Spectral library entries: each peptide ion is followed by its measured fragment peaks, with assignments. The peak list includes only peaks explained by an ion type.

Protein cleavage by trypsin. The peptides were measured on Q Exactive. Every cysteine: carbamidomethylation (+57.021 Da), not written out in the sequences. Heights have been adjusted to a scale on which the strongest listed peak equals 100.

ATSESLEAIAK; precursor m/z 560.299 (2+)
84.045/4 <imm. E-H2O>
84.081/6 <imm. K-NH3>
86.097/65 <imm. L/I>
102.055/11 <imm. E>
129.103/20 <y1-H2O>
130.086/5 <y1-NH3>
145.097/60 <a2>
147.113/27 <y1>
155.081/19 <b2-H2O>
173.092/43 <b2>
201.123/100 <y2-NH3>
218.149/21 <y2>
242.113/16 <b3-H2O>
331.233/5 <y3>
401.203/5 <internal-SLEA>
402.270/6 <y4>
465.250/6 <y9-H2O++>
531.314/5 <y5>
644.397/6 <y6>
731.433/32 <y7>
860.472/15 <y8>
947.502/29 <y9>
Est. probability: 99%

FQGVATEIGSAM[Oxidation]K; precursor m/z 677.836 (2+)
120.081/100 <imm. F>
129.102/8 <y1-H2O>
147.112/7 <y1>
259.106/21 <b2-NH3>
276.133/57 <b2>
333.154/33 <b3>
404.229/8 <a4>
432.222/7 <b4>
509.238/8 <y5>
622.318/11 <y6>
852.408/8 <y8>
859.449/8 <y9-CH4SO>
923.444/28 <y9>
1015.541/10 <y11-CH4SO>
1079.536/32 <y11>
Est. probability: 99%

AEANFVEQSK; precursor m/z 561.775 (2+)
173.092/100 <a2>
201.088/66 <b2>
234.146/30 <y2>
333.157/10 <internal-ANF>
344.197/9 <y3-H2O>
362.206/10 <y3>
473.239/27 <y4-H2O>
491.247/40 <y4>
590.317/42 <y5>
737.385/10 <y6>
851.421/10 <y7>
922.466/32 <y8>
Est. probability: 99%

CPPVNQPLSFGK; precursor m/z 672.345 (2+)
120.082/16 <imm. F>
129.102/45 <y1-H2O>
133.043/89 <a1>
147.112/19 <y1>
169.134/46 <internal-PV-CO>
197.128/13 <internal-PV>
204.134/22 <y2>
230.096/65 <a2>
258.090/23 <b2>
351.205/21 <y3>
355.142/24 <b3>
438.234/23 <y4>
543.800/46 <y10++>
551.232/17 <b5-NH3>
592.321/54 <y11++>
648.370/75 <y6>
663.833/21 <parent-NH3++>
890.463/56 <y8>
1086.599/100 <y10>
Est. probability: 99%